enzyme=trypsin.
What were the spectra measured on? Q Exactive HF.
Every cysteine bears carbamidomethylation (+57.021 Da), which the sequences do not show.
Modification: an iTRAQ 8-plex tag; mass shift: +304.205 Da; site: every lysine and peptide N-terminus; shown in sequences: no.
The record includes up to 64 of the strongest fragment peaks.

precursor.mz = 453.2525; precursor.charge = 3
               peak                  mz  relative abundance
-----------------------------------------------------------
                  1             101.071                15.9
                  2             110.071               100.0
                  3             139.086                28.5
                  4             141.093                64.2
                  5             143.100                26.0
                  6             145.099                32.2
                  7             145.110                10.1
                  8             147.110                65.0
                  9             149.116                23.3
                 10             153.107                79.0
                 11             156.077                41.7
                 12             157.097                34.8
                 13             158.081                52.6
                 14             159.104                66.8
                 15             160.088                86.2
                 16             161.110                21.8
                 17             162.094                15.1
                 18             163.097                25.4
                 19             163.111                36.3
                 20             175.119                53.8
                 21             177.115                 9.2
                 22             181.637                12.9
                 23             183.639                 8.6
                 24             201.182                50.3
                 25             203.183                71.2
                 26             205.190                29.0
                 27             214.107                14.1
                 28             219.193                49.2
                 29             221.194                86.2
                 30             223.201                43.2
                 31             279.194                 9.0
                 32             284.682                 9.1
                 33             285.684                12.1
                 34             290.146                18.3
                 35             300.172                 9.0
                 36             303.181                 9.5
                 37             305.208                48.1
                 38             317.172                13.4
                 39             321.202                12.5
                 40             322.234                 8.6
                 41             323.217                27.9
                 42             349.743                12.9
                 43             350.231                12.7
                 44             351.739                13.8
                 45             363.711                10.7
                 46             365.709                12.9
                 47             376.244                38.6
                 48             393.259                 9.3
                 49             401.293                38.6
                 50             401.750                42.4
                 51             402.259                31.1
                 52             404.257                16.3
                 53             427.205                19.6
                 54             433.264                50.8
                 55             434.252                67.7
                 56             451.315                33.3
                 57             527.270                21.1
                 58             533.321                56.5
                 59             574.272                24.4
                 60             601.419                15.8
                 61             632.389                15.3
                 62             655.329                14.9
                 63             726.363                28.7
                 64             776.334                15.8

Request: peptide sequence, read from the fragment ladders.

Since the precursor at m/z 453.2525 has charge 3+, its neutral mass is 1356.736 Da.

y ions: C-terminus first, starting mass water plus a proton (19.018):
y1 175.119: +156.101 = R
y2 303.181: +128.062 = Q
y4 527.270: +224.089 = tentatively H + S, order unknown
y5 655.329: +128.059 = Q
y6 726.363: +71.034 = A
What is left from the last y ion to MH+: 631.38 = a stretch of undetermined residues

Stepping through the b ions from the N-terminus, beginning from a proton (1.007):
b1 434.252: +433.245 = E with the terminal +304.21
b2 533.321: +99.069 = V
b3 632.389: +99.068 = V

These steps get as far as EVVAQ<224.089>QR, leaving the gaps open.

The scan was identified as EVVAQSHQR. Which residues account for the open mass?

SH weighs 224.091, for the gap of 224.089.
Whole peptide: calculated 1356.742 Da, measured 1356.736.

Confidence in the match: confident
Labelled peaks: 101.071 [immonium Q], 110.071 [immonium H], 175.119 [y1], 303.181 [y2], 434.252 [b1], 527.270 [y4], 533.321 [b2], 632.389 [b3], 655.329 [y5], 726.363 [y6]